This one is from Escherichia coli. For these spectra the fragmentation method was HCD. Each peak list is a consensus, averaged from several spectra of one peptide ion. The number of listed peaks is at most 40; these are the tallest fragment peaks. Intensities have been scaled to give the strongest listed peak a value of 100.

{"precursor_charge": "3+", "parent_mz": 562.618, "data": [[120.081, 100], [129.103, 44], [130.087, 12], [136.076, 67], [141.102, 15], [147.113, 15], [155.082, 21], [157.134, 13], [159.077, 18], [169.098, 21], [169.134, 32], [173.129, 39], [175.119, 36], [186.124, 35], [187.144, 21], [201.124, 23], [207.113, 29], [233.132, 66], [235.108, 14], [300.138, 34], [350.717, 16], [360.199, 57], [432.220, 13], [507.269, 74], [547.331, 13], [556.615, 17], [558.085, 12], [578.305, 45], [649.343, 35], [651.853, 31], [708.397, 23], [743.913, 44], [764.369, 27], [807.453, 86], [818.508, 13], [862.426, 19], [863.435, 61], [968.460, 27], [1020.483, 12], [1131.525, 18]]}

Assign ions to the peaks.
175.119 -> y1, 360.199 -> y4, 507.269 -> y5, 578.305 -> y6, 649.343 -> y7, 764.369 -> y8, 968.460 -> y10, 1131.525 -> y11, 1020.483 -> b9-NH3, 556.615 -> p-H2O+++, 120.081 -> imm. F, 136.076 -> imm. Y

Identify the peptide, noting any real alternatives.
QALNKYGFDAAFGGAR
Est. probability: 99%

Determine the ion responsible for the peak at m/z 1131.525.
The peak at m/z 1131.525 is y11: the last 11 residues (YGFDAAFGGAR), charge 1+.

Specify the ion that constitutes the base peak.
m/z 120.081 is identified as imm. F, representing the immonium ion of phenylalanine.

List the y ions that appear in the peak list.
y1, y4, y5, y6, y7, y8, y10 and y11.

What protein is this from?
Sulfate adenylyltransferase subunit 2 (cysD, P21156), residues 121 to 136.